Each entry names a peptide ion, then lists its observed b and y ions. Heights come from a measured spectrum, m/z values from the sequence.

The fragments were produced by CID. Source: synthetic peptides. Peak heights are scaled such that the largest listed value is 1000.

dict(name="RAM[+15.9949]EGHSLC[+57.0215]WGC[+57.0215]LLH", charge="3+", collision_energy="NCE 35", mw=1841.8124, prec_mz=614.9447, productMz=[188.094,228.146,269.161,271.641,281.126,300.152,349.656,375.181,382.245,393.172,393.192,449.714,473.207,504.223,529.729,529.749,542.276,561.245,573.265,599.297,641.795,651.279,670.305,698.304,731.295,734.827,785.336,785.376,787.837,808.344,844.379,898.420,945.407,1058.451,1058.491,1145.523,1244.530,1301.551], rel=[4,13,107,8,34,18,276,40,61,277,277,189,156,168,363,363,132,228,155,440,10,95,164,222,310,43,426,426,734,24,1000,146,330,142,142,84,13,2], assignment=["b3^2","b2","y2","y4^2","b5^2","y5^2","b6^2","b3","y3","b7^2","y6^2","b8^2","y7^2","b4","b9^2","y8^2","y4","b5","y9^2","y5","y10^2","b11^2","y11^2","b6","b12^2","y12^2","b7","y6","b13^2","y13^2","b14^2","b8","y7","b9","y8","y9","b10","b11"])

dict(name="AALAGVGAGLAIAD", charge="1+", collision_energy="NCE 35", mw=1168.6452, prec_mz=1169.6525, productMz=[327.203,384.224,389.203,483.293,502.287,540.314,559.309,611.351,630.346,668.373,687.367,781.457,786.436,843.457,852.494,914.494,965.578,1027.578,1036.615,1098.615], rel=[1,6,1,38,1,18,8,68,15,81,124,320,25,80,745,52,1000,47,618,3], assignment=["b4","b5","y4","b6","y5","b7","y6","b8","y7","b9","y8","b10","y9","y10","b11","y11","b12","y12","b13","y13"])

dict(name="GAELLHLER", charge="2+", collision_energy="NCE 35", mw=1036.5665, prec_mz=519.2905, productMz=[175.119,258.108,277.656,304.162,311.171,334.198,371.193,390.740,417.246,432.235,455.261,484.277,490.780,554.305,621.336,667.389,734.420,780.473,863.462,909.515,980.552], rel=[61,183,55,143,2,31,208,198,283,2,289,160,59,1000,190,699,137,202,116,48,1], assignment=["y1","b3","y4^2","y2","b6^2","y5^2","b4","y6^2","y3","b8^2","y7^2","b5","y8^2","y4","b6","y5","b7","y6","b8","y7","y8"])

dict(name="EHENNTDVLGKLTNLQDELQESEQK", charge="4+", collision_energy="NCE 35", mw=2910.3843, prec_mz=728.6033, productMz=[267.109,275.171,312.622,363.146,374.677,396.151,404.214,413.198,420.660,431.219,450.893,470.194,484.576,491.246,495.741,510.194,522.590,526.736,553.254,555.247,560.285,601.643,602.971,617.283,619.294,620.289,624.237,641.313,658.344,673.825,675.836,684.327,691.367,722.022,748.347,763.392,764.708,781.371,783.381,807.722,836.733,837.913,839.923,840.312,861.431,879.747,882.435,901.960,903.953,922.434,928.121,930.471,939.380,961.466,987.013,990.474,1025.987,1036.547,1052.464,1082.529,1094.061,1105.501,1109.486,1144.584,1146.559,1211.080,1233.559,1237.581,1319.117], rel=[17,59,13,21,62,15,137,8,47,96,11,137,15,500,27,30,12,189,89,71,68,35,94,113,50,445,31,53,82,56,126,322,30,12,661,11,110,13,592,854,434,3,652,652,179,126,8,7,273,587,15,129,178,158,93,139,1000,17,50,325,34,262,33,5,74,28,11,7,12], assignment=["b2","y2","b5^2","b6^2","y6^2","b3","y3","b11^3","b7^2","y7^2","b12^3","b8^2","b13^3","y4","y8^2","b4","b14^3","b9^2","y9^2","b10^2","b15^3","y15^3","b16^3","y10^2","b11^2","y5","b5","b17^3","y17^3","y11^2","b12^2","b18^3","y18^3","b19^3","y6","y20^3","b20^3","y13^2","b14^2","b21^3","b22^3","y14^2","b15^2","b7","y7","b23^3","y23^3","y15^2","b16^2","b24^3","y24^3","y16^2","b8","b17^2","y17^2","y8","b18^2","y18^2","b9","b19^2","y19^2","y9","b10","y20^2","b20^2","b21^2","y10","b11","b23^2"])

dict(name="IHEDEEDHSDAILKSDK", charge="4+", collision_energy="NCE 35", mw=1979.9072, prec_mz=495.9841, productMz=[147.113,175.090,190.600,197.455,235.150,239.137,248.114,251.150,262.140,295.679,297.171,312.635,326.182,335.802,349.172,352.221,364.812,371.868,377.156,380.193,387.740,403.155,410.210,426.834,434.670,445.253,453.225,477.267,502.223,534.581,546.715,557.299,573.932,577.595,590.351,604.229,614.812,623.282,624.262,639.747,679.333,696.289,703.435,743.855,753.305,774.472,801.368,860.395,865.889,868.332,889.499,976.531,1005.391,1278.487,1504.655], rel=[42,67,12,19,40,12,2,470,27,105,20,10,34,15,148,75,35,350,45,170,432,84,523,94,85,120,202,592,15,239,109,114,197,781,374,403,266,1000,262,729,133,345,71,108,222,54,21,4,24,114,9,12,2,14,2], assignment=["y1","y3^2","b3^2","y5^3","y6^3","y4^2","b4^2","b2","y2","y5^2","y8^3","b5^2","y9^3","b8^3","y3","y6^2","b9^3","y10^3","b6^2","b3","y7^2","b10^3","y11^3","b11^3","b7^2","y8^2","y12^3","y4","b13^3","y14^3","b9^2","y10^2","b15^3","y15^3","y5","b10^2","y11^2","y16^3","b5","b11^2","y12^2","b12^2","y6","y13^2","b6","y7","y14^2","b15^2","y15^2","b7","y8","y9","b8","b11","b13"])

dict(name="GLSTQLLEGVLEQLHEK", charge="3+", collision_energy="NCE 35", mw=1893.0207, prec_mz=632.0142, productMz=[258.145,276.155,359.193,392.203,413.214,448.745,487.251,498.280,526.790,591.312,600.335,647.854,654.357,704.396,713.419,768.425,783.400,809.944,818.949,842.462,862.465,896.484,899.483,995.552,1052.573,1111.636,1181.616,1294.700,1407.784], rel=[11,4,4,2,6,4,7,3,16,21,7,53,2,55,3,100,5,4,120,3,1000,18,1,2,1,1,1,1,1], assignment=["b3","y2","b4","y6^2","y3","y7^2","b5","y8^2","y9^2","y10^2","b6","y11^2","y5","y12^2","b7","y13^2","y6","b15^2","y14^2","b8","y15^2","y7","b9","y8","y9","b11","y10","y11","y12"])

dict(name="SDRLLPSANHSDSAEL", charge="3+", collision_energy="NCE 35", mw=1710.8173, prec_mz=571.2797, productMz=[180.087,203.066,261.145,293.171,332.182,359.167,379.669,385.214,419.214,420.732,436.691,472.209,472.251,477.754,515.725,534.241,546.283,564.252,585.336,620.794,621.273,677.336,690.829,726.347,755.386,758.332,769.420,790.869,812.900,840.457,872.374,943.412,954.500,1030.444,1127.496,1178.591], rel=[1,1,10,2,3,1,1,2,8,4,2,3,3,1,3,7,9,9,8,2,1,2,31,193,2,2,1,1000,1,3,1,1,1,1,1,1], assignment=["b3^2","b2","y2","b5^2","y3","b3","y7^2","b7^2","y4","b8^2","y8^2","y9^2","b4","b9^2","y10^2","y5","b10^2","y11^2","b5","y12^2","y6","y13^2","b13^2","b14^2","y14^2","y7","b7","b15^2","y15^2","b8","y8","y9","b9","y10","y11","b11"])

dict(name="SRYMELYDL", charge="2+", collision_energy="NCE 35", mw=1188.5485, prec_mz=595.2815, productMz=[244.140,247.129,334.147,390.689,407.204,410.192,472.221,523.276,529.734,538.244,652.319,667.287,780.371,783.359,943.434,946.423,1058.461,1102.524], rel=[30,328,2,16,17,220,164,134,1000,136,56,240,553,13,732,49,266,1], assignment=["b2","y2","b5^2","b6^2","b3","y3","b7^2","y4","b8^2","b4","y5","b5","b6","y6","b7","y7","b8","y8"])

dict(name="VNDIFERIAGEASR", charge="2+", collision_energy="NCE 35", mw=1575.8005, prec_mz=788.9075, productMz=[262.151,329.146,333.188,352.190,430.241,442.230,462.231,494.762,519.252,558.296,568.296,589.298,590.289,624.838,658.336,682.352,701.852,703.373,718.341,739.373,859.474,874.442,987.526,988.517,1058.563,1115.584,1135.585,1244.627,1315.664,1402.696], rel=[4,54,87,2,125,10,45,9,53,4,30,8,83,1000,9,114,6,103,17,17,25,56,35,15,65,27,5,144,23,42], assignment=["y2","b3","y3","y7^2","y8^2","b4","y4","y9^2","y5","b10^2","y10^2","b5","y6","y11^2","b12^2","y12^2","b13^2","y7","b6","y13^2","y8","b7","b8","y9","b9","b10","y10","b11","b12","b13"])

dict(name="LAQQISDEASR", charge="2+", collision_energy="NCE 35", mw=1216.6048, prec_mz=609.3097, productMz=[175.119,185.128,262.151,313.187,333.188,389.190,441.246,453.220,462.231,517.249,552.768,554.330,577.258,641.362,664.290,756.389,777.374,885.431,905.432,956.468,1033.491,1043.500,1104.528], rel=[7,19,59,71,76,10,145,3,96,392,77,431,187,59,1000,50,346,40,274,58,46,28,10], assignment=["y1","b2","y2","b3","y3","y7^2","b4","y8^2","y4","y9^2","y10^2","b5","y5","b6","y6","b7","y7","b8","y8","b9","y9","b10","y10"])

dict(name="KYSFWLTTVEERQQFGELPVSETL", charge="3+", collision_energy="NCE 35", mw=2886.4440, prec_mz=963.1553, productMz=[292.166,362.192,379.198,413.218,449.224,514.266,526.266,548.293,563.800,628.322,645.345,692.843,712.345,758.429,770.893,816.915,825.429,834.923,881.436,887.472,898.952,926.477,930.971,944.494,972.486,981.494,1000.997,1027.525,1032.018,1065.518,1088.560,1091.562,1122.060,1126.593,1170.587,1181.600,1220.121,1255.134,1255.636,1263.637,1298.650,1328.158,1347.679,1378.682,1380.182,1384.678,1503.780,1540.779,1668.838,1761.865], rel=[1,2,1,14,18,27,7,4,3,14,213,3,11,111,40,19,18,58,25,5,86,23,18,52,41,5,9,7,8,306,11,39,1000,12,15,7,387,25,25,71,3,174,7,9,9,7,3,1,1,1], assignment=["b2","y3","b3","b6^2","y4","b8^2","b4","y5","b9^2","b10^2","y6","b11^2","b5","y7","b12^2","y14^2","b6","b13^2","y15^2","y8","b14^2","b7","y16^2","y9","b15^2","y17^2","b16^2","b8","y18^2","b17^2","y19^2","y10","b18^2","b9","b19^2","y20^2","b20^2","y21^2","b10","b21^2","y22^2","b22^2","y12","b23^2","y23^2","b11","y13","b12","b13","y15"])

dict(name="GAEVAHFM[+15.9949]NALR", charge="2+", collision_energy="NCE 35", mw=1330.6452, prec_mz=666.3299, productMz=[258.108,283.140,288.203,357.177,359.240,384.197,428.214,430.192,452.727,473.283,487.213,488.245,522.732,537.779,565.273,579.274,602.301,620.318,637.819,712.341,767.387,859.377,904.446,973.420,975.483,1044.457,1074.551,1157.541,1203.594], rel=[163,16,46,119,40,15,127,4,490,157,32,377,10,526,457,23,337,360,96,277,781,87,1000,44,722,54,70,130,6], assignment=["b3","b6^2","y2","b4","y3","y6^2","b5","b8^2","y7^2","y4","b9^2","y8^2","b10^2","y9^2","b6","b11^2","y10^2","y5","y11^2","b7","y6","b8","y7","b9","y8","b10","y9","b11","y10"])

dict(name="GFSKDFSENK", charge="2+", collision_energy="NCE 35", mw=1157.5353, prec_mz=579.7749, productMz=[205.097,261.156,268.129,292.129,385.179,390.198,420.224,434.214,449.701,477.730,506.722,535.251,551.264,624.299,682.320,739.326,769.352,867.421,898.394,954.453,1012.437], rel=[92,453,1,64,7,50,54,204,6,986,1,397,128,627,187,1000,98,285,649,482,203], assignment=["b2","y2","b5^2","b3","b7^2","y3","b4","y7^2","b8^2","y8^2","b9^2","b5","y9^2","y5","b6","y6","b7","y7","b8","y8","b9"])